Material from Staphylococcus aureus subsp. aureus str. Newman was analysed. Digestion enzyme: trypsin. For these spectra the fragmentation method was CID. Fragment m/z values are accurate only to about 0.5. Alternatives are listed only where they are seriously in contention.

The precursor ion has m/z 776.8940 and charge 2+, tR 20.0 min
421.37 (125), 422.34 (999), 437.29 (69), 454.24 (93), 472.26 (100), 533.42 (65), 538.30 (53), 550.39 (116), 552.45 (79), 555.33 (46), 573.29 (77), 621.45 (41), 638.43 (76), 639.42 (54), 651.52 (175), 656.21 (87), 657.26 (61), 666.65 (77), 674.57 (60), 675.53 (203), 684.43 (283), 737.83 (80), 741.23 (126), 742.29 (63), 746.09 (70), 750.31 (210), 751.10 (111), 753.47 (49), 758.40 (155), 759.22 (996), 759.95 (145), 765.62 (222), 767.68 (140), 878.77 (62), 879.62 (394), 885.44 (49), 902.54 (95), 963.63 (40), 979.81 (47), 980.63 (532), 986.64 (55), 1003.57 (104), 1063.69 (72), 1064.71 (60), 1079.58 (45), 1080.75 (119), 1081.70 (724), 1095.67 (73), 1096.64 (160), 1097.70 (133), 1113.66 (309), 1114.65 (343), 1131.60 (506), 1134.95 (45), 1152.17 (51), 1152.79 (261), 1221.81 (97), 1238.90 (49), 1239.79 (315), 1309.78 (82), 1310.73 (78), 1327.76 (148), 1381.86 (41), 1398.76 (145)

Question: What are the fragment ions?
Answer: {"422.34": "y4", "550.39": "y5", "651.52": "y6", "765.62": "y7", "879.62": "y8", "980.63": "y9", "1081.70": "y10", "1152.79": "y11", "1239.79": "y12", "684.43": "y13^2", "472.26": "b5", "573.29": "b6", "674.57": "b7", "902.54": "b9", "1003.57": "b10", "1131.60": "b11", "1327.76": "b13", "1398.76": "b14", "533.42": "y5-17", "963.63": "y9-17", "1063.69": "y10-18", "1221.81": "y12-18", "675.53": "y13-18^2", "454.24": "b5-18", "555.33": "b6-18", "885.44": "b9-17", "986.64": "b10-17", "1113.66": "b11-18", "1309.78": "b13-18", "1381.86": "b14-17"}

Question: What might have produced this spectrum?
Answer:
1. ANQSATTNNTQPVAK(+8), 99%

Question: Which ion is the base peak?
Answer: Identity of m/z 422.34: y4 - the last 4 residues (PVAK), charge 1+.

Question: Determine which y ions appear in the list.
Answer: y4, y5, y6, y7, y8, y9, y10, y11, y12 and y13.

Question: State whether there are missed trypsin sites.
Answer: The peptide contains none.

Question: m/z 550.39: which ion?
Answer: Assignment for m/z 550.39: y5, i.e. the last 5 residues (QPVAK), charge 1+.